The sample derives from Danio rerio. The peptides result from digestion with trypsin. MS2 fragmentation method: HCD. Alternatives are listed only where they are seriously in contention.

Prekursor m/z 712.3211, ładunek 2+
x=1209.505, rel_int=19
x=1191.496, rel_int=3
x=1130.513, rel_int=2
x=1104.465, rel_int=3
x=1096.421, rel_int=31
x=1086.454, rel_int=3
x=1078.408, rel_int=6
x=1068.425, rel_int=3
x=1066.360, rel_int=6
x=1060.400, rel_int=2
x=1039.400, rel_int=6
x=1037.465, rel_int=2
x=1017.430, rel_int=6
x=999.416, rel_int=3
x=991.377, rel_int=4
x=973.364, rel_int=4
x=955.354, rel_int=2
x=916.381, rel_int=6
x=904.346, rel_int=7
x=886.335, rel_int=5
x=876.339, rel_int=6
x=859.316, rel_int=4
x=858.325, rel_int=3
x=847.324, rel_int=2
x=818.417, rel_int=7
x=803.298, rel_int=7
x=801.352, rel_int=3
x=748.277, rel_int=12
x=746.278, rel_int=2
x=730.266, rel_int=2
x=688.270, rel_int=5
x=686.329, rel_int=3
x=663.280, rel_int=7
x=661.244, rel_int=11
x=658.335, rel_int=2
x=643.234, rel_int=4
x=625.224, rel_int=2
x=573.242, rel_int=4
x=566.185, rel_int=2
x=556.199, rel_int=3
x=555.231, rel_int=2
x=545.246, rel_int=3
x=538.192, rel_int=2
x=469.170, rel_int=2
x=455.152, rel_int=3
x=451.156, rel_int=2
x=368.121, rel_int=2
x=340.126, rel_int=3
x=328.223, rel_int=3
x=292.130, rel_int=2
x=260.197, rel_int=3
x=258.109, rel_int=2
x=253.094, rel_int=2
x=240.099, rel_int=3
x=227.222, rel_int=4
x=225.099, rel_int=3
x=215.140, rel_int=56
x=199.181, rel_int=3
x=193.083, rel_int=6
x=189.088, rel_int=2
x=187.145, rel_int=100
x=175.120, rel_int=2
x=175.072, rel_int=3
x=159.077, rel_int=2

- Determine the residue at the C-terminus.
  It is serine (S).

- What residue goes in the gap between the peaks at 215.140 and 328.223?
  Difference 113.083, in line with leucine or isoleucine (L/I) (residue mass 113.084).

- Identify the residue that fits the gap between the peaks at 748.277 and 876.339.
  The separation is 128.062, consistent with glutamine (Q) at residue mass 128.059.

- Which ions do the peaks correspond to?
    175.07 y2-18
  187.15 a2
  189.09 int(TS)
  193.08 y2
  215.14 b2
  225.10 int(SH)
  253.09 int(HD)
  292.13 int(YQ)
  328.22 b3
  340.13 int(SHD)
  368.12 int(HDD)
  455.15 int(SHDD)
  469.17 int(HDDT)
  643.23 y6-18
  661.24 y6
  730.27 y7-18
  748.28 y7
  858.33 y8-18
  859.32 y8-17
  876.34 y8
  1039.40 y9
  1078.41 y10-18
  1096.42 y10
  1130.51 b10
  1191.50 y11-18
  1209.51 y11

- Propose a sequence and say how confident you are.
  TLIGYQSHDDTSS (prob. 99%)

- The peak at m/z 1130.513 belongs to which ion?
  At m/z 1130.513 the ion is b10, which denotes the first 10 residues (TLIGYQSHDD), charge 1+.